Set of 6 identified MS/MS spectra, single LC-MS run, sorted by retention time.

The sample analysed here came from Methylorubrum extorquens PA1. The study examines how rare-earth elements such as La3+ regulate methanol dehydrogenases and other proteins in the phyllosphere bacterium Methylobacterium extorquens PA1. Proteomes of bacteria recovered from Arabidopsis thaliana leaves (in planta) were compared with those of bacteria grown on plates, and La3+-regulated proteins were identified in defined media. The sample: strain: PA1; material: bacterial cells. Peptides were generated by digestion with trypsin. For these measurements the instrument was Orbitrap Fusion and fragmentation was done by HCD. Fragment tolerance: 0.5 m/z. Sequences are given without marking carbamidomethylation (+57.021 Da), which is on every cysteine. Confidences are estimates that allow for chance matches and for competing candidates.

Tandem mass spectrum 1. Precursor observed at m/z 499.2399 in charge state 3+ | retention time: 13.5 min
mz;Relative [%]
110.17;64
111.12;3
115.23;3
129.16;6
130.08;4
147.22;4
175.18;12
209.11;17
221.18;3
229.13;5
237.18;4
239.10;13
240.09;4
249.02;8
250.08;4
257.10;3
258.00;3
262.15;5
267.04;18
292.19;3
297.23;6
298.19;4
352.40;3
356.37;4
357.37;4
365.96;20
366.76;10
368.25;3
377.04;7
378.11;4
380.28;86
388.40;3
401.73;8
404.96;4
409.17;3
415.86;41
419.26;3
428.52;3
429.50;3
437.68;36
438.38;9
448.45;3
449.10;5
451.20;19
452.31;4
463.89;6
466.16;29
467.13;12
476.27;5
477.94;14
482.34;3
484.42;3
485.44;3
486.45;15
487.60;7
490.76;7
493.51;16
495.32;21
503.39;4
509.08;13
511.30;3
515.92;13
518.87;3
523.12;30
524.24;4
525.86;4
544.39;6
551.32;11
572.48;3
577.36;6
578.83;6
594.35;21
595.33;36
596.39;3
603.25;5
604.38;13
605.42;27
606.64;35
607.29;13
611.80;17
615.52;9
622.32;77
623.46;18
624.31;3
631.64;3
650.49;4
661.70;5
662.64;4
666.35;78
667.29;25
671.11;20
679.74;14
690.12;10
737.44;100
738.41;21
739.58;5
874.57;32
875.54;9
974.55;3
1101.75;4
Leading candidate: HEQGAVHAAEGYAR
How sure: very strong, 99%
Share of listed intensity explained: 69%
Cleavages seen: 10 of 13
Fragment ions: 110.17 is H immonium, 175.18 is y1, 239.10 is a2, 249.02 is b2-H2O, 267.04 is b2, 380.28 is b7^2+, 409.17 is y3, 415.86 is b8^2+, 437.68 is y8^2+, 451.20 is b9^2+, 466.16 is y4, 467.13 is y4 M+1, 493.51 is precursor-H2O^3+, 495.32 is a5, 515.92 is b10^2+, 523.12 is y10^2+ or b5, 544.39 is b11^2+, 551.32 is y11^2+, 594.35 is a6, 595.33 is y5, 596.39 is y5 M+1, 604.38 is b6-H2O, 605.42 is b6-NH3, 615.52 is y12^2+, 622.32 is b6, 623.46 is b6 M+1, 666.35 is y6, 667.29 is y6 M+1, 679.74 is y13^2+, 737.44 is y7, 738.41 is y7 M+1, 874.57 is y8, 875.54 is y8 M+1

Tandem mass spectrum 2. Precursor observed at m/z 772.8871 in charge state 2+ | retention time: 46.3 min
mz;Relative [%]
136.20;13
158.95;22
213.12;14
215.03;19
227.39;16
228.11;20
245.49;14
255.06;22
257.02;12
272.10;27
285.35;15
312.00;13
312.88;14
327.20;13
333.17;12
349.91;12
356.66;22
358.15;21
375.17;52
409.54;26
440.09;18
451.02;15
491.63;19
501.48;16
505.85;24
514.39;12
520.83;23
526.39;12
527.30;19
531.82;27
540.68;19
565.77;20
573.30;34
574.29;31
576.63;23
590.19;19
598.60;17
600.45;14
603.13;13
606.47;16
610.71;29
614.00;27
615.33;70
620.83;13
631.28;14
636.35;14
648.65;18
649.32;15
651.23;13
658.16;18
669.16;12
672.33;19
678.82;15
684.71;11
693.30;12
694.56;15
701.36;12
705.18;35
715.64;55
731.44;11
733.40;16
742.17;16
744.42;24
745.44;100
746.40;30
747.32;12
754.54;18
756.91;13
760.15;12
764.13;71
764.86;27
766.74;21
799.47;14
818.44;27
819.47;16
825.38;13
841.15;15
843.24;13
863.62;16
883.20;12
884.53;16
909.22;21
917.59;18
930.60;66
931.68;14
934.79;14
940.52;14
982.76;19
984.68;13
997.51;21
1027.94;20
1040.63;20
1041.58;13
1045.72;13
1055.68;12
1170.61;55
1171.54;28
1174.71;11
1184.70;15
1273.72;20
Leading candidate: DRVEDLAANADLSR
How sure: very strong, 99%
Share of listed intensity explained: 28%
Cleavages seen: 9 of 13
Fragment ions: 255.06 is b2-NH3, 272.10 is b2, 375.17 is y3, 615.33 is b5, 715.64 is y13^2+, 746.40 is y7, 747.32 is y7 M+1, 764.13 is precursor-H2O^2+, 799.47 is b7, 930.60 is y9, 931.68 is y9 M+1, 984.68 is b9, 1045.72 is y10, 1055.68 is b10, 1170.61 is b11, 1171.54 is b11 M+1, 1174.71 is y11, 1273.72 is y12

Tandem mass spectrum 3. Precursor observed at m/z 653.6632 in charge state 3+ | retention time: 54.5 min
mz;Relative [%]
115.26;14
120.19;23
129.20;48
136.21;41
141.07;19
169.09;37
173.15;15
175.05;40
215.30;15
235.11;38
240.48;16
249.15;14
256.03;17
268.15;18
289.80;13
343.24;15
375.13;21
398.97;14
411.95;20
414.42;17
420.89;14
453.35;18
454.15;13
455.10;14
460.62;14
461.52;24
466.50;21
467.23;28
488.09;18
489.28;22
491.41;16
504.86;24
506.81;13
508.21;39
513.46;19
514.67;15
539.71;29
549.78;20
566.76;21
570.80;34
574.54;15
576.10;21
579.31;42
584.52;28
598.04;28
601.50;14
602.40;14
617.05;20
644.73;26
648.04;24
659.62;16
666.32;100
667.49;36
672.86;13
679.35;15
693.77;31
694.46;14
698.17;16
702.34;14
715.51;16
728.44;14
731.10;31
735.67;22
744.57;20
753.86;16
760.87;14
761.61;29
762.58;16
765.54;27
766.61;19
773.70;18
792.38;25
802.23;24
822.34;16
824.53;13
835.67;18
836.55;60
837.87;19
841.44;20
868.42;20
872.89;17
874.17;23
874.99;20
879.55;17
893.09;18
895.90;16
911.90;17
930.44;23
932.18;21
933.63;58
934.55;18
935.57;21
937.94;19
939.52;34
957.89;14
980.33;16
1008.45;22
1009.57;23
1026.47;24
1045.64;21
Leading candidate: QSHPNFEVSPAVSAYVAR
How sure: very strong, 99%
Share of listed intensity explained: 29%
Cleavages seen: 9 of 17
Fragment ions: 120.19 is F immonium, 136.21 is Y immonium, 175.05 is y1, 420.89 is b7^2+, 467.23 is y9^2+, 508.21 is y4, 579.31 is y5, 598.04 is b11^2+, 666.32 is y6, 667.49 is y6 M+1, 765.54 is y7, 822.34 is b7-H2O, 836.55 is y8, 893.09 is b17^2+, 933.63 is y9, 934.55 is y9 M+1, 939.52 is b8, 1026.47 is b9

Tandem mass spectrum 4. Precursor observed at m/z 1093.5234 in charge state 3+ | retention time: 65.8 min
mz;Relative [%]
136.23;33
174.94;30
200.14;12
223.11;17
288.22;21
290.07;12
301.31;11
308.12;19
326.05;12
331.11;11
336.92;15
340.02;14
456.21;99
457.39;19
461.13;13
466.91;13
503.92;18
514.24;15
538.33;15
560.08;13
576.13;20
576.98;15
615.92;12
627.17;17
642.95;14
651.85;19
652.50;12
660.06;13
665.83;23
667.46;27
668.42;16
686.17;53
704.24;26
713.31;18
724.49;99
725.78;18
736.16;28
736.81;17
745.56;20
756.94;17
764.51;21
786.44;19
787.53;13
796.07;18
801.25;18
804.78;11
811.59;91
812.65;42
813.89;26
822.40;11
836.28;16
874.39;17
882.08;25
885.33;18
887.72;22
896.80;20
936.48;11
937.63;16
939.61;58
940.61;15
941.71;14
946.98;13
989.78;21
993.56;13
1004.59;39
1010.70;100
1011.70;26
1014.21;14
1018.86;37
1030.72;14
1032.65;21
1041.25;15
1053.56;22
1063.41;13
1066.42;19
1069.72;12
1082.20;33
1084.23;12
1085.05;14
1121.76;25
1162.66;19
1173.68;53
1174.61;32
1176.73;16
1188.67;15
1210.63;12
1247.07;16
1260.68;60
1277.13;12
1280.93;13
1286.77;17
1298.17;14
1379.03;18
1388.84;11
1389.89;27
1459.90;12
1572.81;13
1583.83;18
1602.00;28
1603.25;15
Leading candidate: VYGQQQVMAHQMSISMAQSYAQSGPNPALR
How sure: very strong, 99%
Share of listed intensity explained: 41%
Cleavages seen: 14 of 29
Fragment ions: 136.23 is Y immonium, 288.22 is y2, 456.21 is y4, 457.39 is y4 M+1, 667.46 is y6, 704.24 is b6, 724.49 is y7, 786.44 is b7-NH3, 796.07 is y15^2+, 811.59 is y8, 812.65 is y8 M+1, 939.61 is y9, 940.61 is y9 M+1, 993.56 is y10-NH3, 1010.70 is y10, 1011.70 is y10 M+1, 1053.56 is b19^2+, 1173.68 is y11, 1174.61 is y11 M+1, 1260.68 is y12, 1388.84 is y13, 1459.90 is y14, 1583.83 is b14-H2O, 1602.00 is b14

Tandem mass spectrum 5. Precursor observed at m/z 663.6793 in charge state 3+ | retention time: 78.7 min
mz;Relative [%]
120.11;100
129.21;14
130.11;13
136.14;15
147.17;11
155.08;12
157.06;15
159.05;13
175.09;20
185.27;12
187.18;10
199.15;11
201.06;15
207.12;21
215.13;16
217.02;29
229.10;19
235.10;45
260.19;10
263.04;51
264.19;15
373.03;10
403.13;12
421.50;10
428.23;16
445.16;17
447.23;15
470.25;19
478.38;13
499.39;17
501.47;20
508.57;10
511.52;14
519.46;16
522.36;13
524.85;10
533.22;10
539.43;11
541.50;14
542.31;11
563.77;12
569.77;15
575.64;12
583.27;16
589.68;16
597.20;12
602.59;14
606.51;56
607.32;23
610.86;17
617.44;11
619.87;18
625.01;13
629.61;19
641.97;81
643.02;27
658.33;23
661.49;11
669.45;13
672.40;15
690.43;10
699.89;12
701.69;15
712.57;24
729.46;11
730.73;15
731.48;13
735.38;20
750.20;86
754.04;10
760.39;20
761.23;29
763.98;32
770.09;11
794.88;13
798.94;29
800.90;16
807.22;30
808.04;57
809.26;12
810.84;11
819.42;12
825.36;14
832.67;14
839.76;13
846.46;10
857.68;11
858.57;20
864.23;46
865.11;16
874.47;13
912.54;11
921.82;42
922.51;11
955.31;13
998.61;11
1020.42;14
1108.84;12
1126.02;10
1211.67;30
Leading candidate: FDLDTDAPQEKLDQLLK
How sure: very strong, 99%
Share of listed intensity explained: 31%
Cleavages seen: 9 of 16
Fragment ions: 120.11 is F immonium, 147.17 is y1, 235.10 is a2, 260.19 is y2, 263.04 is b2, 501.47 is y4, 606.51 is y10^2+, 641.97 is y11^2+, 729.46 is y6, 750.20 is y13^2+, 857.68 is y7, 864.23 is y15^2+, 921.82 is y16^2+ or b16^2+, 1211.67 is y10

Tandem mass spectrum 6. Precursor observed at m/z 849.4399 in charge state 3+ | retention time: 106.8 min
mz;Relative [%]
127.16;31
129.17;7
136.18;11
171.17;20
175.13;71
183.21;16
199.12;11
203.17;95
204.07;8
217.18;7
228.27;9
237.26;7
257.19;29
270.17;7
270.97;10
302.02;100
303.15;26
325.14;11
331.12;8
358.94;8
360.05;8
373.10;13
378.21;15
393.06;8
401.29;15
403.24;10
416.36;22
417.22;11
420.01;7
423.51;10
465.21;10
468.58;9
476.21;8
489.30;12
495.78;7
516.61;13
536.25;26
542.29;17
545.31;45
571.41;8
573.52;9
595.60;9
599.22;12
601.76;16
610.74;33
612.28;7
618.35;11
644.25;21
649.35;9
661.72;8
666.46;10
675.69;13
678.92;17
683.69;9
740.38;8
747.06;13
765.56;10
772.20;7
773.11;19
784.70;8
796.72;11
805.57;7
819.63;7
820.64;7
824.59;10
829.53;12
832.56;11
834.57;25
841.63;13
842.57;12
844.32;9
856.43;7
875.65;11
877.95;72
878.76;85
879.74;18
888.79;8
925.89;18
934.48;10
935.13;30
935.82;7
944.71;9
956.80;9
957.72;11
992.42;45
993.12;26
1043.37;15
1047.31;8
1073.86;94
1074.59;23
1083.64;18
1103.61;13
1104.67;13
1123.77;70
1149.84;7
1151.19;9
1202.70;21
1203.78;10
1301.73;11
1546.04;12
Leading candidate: AMVVYDLPLNEVVFDFYDRLK
How sure: very strong, 99%
Share of listed intensity explained: 35%
Cleavages seen: 13 of 20
Fragment ions: 129.17 is y1-H2O, 136.18 is Y immonium, 175.13 is a2, 203.17 is b2, 302.02 is b3, 401.29 is b4, 416.36 is y3, 773.11 is y12^2+, 820.64 is y13-H2O^2+, 829.53 is y13^2+, 841.63 is y6, 877.95 is y14^2+, 934.48 is y15^2+, 992.42 is y16^2+, 1073.86 is y17^2+, 1103.61 is y8, 1202.70 is y9, 1203.78 is y9 M+1, 1301.73 is y10